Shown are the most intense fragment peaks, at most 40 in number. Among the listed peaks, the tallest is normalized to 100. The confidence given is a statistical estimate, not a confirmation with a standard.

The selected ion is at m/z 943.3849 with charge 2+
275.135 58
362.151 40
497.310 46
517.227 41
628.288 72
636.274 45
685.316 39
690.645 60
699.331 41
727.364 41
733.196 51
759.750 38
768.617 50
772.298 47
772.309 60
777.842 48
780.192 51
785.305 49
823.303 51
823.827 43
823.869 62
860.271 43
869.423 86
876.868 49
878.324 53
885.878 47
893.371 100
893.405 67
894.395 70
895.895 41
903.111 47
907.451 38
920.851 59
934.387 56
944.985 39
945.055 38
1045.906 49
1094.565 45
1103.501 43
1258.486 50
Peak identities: 517.227: b4, 628.288: y4, 699.331: y5, 869.423: y7, 894.395: precursor-98^2, 934.387: precursor-18^2, 1258.486: b10
Interpretation: HHNQPY(ph)C(cam)GIAPY(ph)IR, 90%
Mods: phosphorylation on Y6, carbamidomethylation on C7 and phosphorylation on Y12
Molecular formula: C77H114N24O26P2S
Cleavages seen: 4 of 13
Taxon: Homo sapiens

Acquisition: The sample material stems from Homo sapiens. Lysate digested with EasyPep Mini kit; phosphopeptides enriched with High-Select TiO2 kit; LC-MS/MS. Experimental condition: strain: HEK293T; material: cell lysate; extract: TiO2 phosphopeptide enrichment. The digestion used trypsin.